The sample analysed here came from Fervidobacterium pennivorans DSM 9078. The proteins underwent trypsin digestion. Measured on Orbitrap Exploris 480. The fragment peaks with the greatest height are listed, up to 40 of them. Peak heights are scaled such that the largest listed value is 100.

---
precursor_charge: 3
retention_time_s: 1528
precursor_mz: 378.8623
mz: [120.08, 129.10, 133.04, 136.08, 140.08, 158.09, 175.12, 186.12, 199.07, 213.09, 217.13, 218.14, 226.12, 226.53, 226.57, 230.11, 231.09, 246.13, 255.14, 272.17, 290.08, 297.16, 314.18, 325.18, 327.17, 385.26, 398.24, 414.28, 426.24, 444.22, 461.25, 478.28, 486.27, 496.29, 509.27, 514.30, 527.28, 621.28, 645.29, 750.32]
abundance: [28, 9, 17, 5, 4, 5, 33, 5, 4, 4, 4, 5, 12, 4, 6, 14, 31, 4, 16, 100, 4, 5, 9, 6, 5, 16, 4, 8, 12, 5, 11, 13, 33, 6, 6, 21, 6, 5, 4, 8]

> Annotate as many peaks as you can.
175.12 [y1 +R] | 272.17 [y2 +P] | 385.26 [y3 +I] | 514.30 [y4 +E] | 186.12 [b2 +KG] | 314.18 [b3 +Q] | 461.25 [b4 +F] | 621.28 [b5 +C(+57.02)] | 750.32 [b6 +E] | 158.09 [y1-NH3] | 255.14 [y2-NH3] | 496.29 [y4-H2O] | 297.16 [b3-NH3] | 444.22 [b4-NH3] | 290.08 [int C(+57.02)E] | 120.08 [immonium F] | 133.04 [immonium C(cam)]

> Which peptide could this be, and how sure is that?
KGQFC(+57.02)EIPR - 0.99

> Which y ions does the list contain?
y1, y2, y3 and y4.

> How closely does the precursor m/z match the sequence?
That is an error of -0.1 ppm, since the calculated m/z is 378.8623.

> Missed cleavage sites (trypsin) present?
After K1; 1 in total.